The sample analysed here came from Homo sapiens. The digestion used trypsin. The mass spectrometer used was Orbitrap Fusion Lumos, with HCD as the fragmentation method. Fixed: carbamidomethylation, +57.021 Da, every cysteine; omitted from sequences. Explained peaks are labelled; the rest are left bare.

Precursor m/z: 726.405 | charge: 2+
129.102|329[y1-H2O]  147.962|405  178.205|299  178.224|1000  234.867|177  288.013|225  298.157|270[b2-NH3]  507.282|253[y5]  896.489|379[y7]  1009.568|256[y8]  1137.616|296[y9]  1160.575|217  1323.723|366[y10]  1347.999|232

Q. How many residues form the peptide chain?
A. It contains 11 residues.

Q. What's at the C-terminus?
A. K, lysine.

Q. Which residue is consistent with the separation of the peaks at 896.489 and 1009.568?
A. Peak-to-peak difference 113.079; matches leucine or isoleucine (L/I), residue mass 113.084.

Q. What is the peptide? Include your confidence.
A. KWQIFK(gg)TSATK
Confidence: 0.98

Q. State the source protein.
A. ADP-ribosylation factor-like protein 1 (ARL1, P40616), residues 152 to 162.